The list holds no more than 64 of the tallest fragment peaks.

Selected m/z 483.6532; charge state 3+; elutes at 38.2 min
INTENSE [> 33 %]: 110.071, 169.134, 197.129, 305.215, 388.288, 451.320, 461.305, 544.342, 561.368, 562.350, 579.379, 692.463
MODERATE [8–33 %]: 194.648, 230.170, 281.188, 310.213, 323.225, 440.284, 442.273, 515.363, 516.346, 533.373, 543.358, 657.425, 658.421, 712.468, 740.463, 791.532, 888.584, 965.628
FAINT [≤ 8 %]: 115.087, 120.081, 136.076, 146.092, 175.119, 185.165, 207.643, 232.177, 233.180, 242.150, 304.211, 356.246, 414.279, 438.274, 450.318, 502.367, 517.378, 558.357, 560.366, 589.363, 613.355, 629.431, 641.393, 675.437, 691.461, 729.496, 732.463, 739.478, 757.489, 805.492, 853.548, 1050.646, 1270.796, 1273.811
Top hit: QK[TMTpro]PVLQK[TMTpro], probability 99%
PTMs: a TMTpro tag on K2 and a TMTpro tag on K7
Elemental formula: C54[13C]14H119N13[15N]4O16
Intensity explained: 68%
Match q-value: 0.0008
Residues the ladder does not order: Q1-K2
Annotation:
  169.134 PV-28 internal
  197.129 PV internal
  242.150 LQ internal
  281.188 b2^2
  305.215 cleaved tag
  310.213 PVL internal
  438.274 PVLQ internal
  451.320 y1
  533.373 a2
  543.358 b2-18
  544.342 b2-17
  561.368 b2
  562.350 y2-17
  579.379 y2
  629.431 K[TMTpro]PV internal
  641.393 b3-17
  658.421 b3
  675.437 y3-17
  692.463 y3
  729.496 a4
  739.478 b4-18
  740.463 b4-17
  757.489 b4
  791.532 y4
  853.548 b5-17
  888.584 y5

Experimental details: The sample was obtained from Rattus norvegicus. Conditions of this sample: material: hippocampus; time: young adult (8 weeks old at start); tmt mix: ethanol gavage and water gavage rats; fraction: 10. Protease for the digest: trypsin. Instrument = Q Exactive HF.